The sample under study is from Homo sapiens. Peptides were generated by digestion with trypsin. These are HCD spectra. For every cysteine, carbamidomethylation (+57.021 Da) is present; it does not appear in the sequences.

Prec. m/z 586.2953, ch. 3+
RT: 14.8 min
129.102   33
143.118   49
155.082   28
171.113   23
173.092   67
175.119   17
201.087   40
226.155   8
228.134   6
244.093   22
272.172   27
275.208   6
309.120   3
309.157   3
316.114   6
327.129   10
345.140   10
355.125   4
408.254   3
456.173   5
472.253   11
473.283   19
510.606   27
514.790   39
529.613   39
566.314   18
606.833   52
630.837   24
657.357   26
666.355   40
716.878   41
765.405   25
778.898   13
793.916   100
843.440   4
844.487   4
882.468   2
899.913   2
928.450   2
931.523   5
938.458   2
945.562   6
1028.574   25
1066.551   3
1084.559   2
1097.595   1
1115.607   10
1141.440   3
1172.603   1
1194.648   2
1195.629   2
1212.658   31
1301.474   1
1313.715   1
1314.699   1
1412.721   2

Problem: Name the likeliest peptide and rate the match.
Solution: AEDGATPSPSNETPKKK
Probability: 99%
Lower-ranked matches: none close

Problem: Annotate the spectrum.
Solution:
ion	m/z
y2	275.21
y7	844.49
y8	931.52
y9	1028.57
y9 2+	514.79
y10	1115.61
y11	1212.66
y11 2+	606.83
y12	1313.72
y12 2+	657.36
y15 2+	778.90
b2	201.09
b3	316.11
y1-H2O	129.10
y10-H2O	1097.60
y11-H2O	1194.65
y11-NH3	1195.63
b4-H2O	355.13
a2	173.09
int DGA	244.09
int NET-H2O	327.13
int NET	345.14